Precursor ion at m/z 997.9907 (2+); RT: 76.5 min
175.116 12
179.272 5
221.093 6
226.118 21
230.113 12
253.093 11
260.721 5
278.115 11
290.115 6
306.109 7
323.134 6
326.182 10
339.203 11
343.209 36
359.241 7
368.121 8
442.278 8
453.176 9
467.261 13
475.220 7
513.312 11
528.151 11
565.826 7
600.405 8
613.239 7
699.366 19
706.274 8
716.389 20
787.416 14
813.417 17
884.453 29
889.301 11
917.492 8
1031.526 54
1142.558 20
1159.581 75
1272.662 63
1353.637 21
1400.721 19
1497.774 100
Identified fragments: {"175.116": "y1", "221.093": "b2", "226.118": "internal PQ", "278.115": "internal YN", "326.182": "y3-NH3", "339.203": "internal PQL", "343.209": "y3", "442.278": "y4", "467.261": "internal PQLQ", "513.312": "y5", "699.366": "y7", "706.274": "b6-NH3", "813.417": "y8", "884.453": "y9", "1031.526": "y10", "1142.558": "y11-NH3", "1159.581": "y11", "1272.662": "y12", "1353.637": "b12", "1400.721": "y13", "1497.774": "y14"}
Putative IDs:
  YGYNPQLQFANGEAVPAR - 99%
Modified residues: none
Molecular formula: C90H131N25O27
Monoisotopic mass: 1993.9646 Da
Precursor error: +1.1 ppm
Cleavages seen: 14 of 17
Measured neutral mass: 1993.967 Da
Residues the ladder does not order: Y1-G2, Y3-N4, P16-A17

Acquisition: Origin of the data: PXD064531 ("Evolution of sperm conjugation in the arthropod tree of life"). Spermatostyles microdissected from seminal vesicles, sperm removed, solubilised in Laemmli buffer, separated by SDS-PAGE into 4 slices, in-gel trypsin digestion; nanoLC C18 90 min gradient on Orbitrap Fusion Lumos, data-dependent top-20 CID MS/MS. The sample: organism: Cuerna striata; material: spermatostyles (pooled from several males); extract: SDS-PAGE gel slice, in-gel tryptic digest; fraction: gel slice 3. Enzymatic digestion was performed using trypsin. The instrument used was Orbitrap Fusion Lumos.